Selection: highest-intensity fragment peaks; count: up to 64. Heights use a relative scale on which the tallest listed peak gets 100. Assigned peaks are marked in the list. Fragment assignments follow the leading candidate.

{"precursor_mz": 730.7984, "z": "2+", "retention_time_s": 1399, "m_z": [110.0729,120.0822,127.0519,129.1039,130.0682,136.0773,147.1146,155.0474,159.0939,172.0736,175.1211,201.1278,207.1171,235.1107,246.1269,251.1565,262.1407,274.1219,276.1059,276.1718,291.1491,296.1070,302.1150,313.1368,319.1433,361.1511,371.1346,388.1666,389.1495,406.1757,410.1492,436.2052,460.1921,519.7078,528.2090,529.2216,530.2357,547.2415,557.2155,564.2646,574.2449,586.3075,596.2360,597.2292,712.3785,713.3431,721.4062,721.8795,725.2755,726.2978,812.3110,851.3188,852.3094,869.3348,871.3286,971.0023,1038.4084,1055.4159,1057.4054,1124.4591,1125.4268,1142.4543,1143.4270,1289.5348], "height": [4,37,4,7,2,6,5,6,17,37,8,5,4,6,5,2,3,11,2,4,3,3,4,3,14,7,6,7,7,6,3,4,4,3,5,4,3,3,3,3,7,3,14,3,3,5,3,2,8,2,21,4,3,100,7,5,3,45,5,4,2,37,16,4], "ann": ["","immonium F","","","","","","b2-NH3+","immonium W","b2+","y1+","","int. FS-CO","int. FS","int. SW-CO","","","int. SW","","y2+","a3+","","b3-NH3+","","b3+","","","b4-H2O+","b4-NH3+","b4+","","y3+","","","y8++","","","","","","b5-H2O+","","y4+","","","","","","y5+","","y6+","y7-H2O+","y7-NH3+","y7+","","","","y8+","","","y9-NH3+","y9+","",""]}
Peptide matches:
* GNFSWGSEC[+57.0215]C[+57.0215]TR | almost certain
Modified residues: carbamidomethylation on C9 and carbamidomethylation on C10
Formula: C59H85N19O21S2
Monoisotopic mass: 1459.5609 Da
Intensity explained: 74%
Backbone bonds with an ion: 10 of 11
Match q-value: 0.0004
Protein: Small ribosomal subunit protein eS8 (RPS8, P62241)
Location: 63-74
Measured neutral mass: 1459.582 Da
Peptide ends: one end was not made by the enzyme

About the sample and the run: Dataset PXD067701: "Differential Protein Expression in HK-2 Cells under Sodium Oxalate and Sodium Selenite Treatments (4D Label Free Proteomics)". The analysed material came from Homo sapiens. Conditions of this sample: strain: HK-2; material: cells; treatment: sodium oxalate. Proteolysis was carried out with trypsin. MS instrument: Q Exactive | fragmentation: HCD.